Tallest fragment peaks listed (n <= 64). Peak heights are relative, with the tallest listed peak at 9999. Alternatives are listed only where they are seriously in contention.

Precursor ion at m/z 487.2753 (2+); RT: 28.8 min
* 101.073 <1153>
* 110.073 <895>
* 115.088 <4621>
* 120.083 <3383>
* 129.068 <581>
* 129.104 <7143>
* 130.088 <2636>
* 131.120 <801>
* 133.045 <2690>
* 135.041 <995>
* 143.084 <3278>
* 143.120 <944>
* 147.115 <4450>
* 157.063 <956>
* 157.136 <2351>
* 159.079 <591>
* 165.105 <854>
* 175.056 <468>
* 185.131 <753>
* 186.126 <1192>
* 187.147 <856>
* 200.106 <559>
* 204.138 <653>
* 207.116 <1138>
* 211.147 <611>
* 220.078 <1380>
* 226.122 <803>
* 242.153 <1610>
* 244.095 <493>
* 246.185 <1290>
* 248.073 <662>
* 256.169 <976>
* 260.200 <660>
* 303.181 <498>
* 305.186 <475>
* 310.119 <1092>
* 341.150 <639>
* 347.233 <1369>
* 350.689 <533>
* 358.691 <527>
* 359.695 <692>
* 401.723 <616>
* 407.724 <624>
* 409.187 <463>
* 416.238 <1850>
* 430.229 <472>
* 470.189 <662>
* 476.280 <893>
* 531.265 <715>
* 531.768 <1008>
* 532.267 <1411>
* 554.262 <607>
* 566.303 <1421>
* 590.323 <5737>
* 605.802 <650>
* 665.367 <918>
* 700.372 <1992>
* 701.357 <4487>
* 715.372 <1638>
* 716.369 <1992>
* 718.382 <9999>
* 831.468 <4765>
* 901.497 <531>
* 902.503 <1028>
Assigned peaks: 147.115 is y1 +K | 260.200 is y2 +I | 347.233 is y3 +S | 476.280 is y4 +E | 590.323 is y5 +N | 718.382 is y6 +Q | 359.695 is y6++ | 831.468 is y7 +I | 416.238 is y7++ | 902.503 is y8 +A | 143.084 is b2 +AA | 256.169 is b3 +I | 129.104 is y1-H2O | 130.088 is y1-NH3 | 700.372 is y6-H2O | 701.357 is y6-NH3 | 350.689 is y6-H2O++ | 407.724 is y7-NH3++ | 115.088 is a2 | 157.136 is internal-AI-CO | 185.131 is internal-AI | 242.153 is internal-IQ | 244.095 is internal-NE | 101.073 is Imm-Q
Candidate peptides:
1. AAIQNESIK - 0.99
Modifications: none
Chemical formula: C41H72N12O15
Precursor mass error: +12.4 ppm
Matched intensity: 62%
Bonds covered: 8 of 8
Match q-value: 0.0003
Protein's organism: Brochothrix thermosphacta
Measured neutral mass: 972.536 Da

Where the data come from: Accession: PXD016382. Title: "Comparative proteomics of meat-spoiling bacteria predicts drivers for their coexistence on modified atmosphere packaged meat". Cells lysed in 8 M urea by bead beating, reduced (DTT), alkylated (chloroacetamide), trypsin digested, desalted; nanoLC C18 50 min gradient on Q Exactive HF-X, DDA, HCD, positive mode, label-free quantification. Sample details: material: bacterial cells; medium: meat simulation medium; time: exponential growth phase. The digesting enzyme was trypsin. The measurements used Q Exactive HF-X as the mass spectrometer and HCD for fragmentation.